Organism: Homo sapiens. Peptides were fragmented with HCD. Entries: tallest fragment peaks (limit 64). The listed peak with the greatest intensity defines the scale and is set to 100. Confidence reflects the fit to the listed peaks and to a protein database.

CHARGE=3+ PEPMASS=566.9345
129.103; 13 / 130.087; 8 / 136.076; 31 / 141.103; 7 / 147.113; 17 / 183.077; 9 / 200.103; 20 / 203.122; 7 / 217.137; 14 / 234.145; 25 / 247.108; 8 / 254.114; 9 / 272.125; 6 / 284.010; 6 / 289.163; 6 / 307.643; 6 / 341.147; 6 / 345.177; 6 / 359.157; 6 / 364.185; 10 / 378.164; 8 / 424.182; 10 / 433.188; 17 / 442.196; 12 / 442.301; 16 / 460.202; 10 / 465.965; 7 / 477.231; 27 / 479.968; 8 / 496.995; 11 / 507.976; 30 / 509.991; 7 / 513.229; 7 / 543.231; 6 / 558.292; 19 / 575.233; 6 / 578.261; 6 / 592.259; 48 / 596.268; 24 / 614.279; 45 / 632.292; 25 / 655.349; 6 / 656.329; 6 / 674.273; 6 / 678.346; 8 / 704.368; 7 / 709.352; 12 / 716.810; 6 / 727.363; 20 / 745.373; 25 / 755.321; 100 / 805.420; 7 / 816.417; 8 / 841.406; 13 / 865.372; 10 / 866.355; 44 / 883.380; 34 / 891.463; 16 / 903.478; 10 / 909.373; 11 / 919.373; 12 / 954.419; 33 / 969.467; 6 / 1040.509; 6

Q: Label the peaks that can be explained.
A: 147.113 = y(1), 234.145 = y(2), 477.231 = y(4), 592.259 = y(5), 755.321 = y(6), 378.164 = y(6)²⁺, 883.380 = y(7), 442.196 = y(7)²⁺, 954.419 = y(8), 632.292 = b(7), 745.373 = b(8), 816.417 = b(9), 129.103 = y(1)-H2O, 130.087 = y(1)-NH3, 345.177 = y(3)-H2O, 460.202 = y(4)-NH3, 575.233 = y(5)-NH3, 865.372 = y(7)-H2O, 866.355 = y(7)-NH3, 433.188 = y(7)-H2O²⁺, 513.229 = b(6)-H2O, 614.279 = b(7)-H2O, 727.363 = b(8)-H2O, 141.103 = a(2), 200.103 = AQ internal, 254.114 = PSS-H2O internal, 272.125 = PSS internal, 359.157 = PSSS internal, 136.076 = Y immonium

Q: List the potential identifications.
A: APSSSTTLAQYDNESK, 0.99

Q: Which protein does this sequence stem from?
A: Cytoplasmic tyrosine-protein kinase BMX (BMX, P51813), residues 184 to 199.

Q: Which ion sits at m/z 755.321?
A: The m/z 755.321 peak is y(6), meaning the last 6 residues (YDNESK), charge 1+.

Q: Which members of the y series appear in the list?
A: y1, y2, y4, y5, y6, y7 and y8.

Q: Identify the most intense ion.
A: The signal at m/z 755.321 corresponds to y(6), namely the last 6 residues (YDNESK), charge 1+.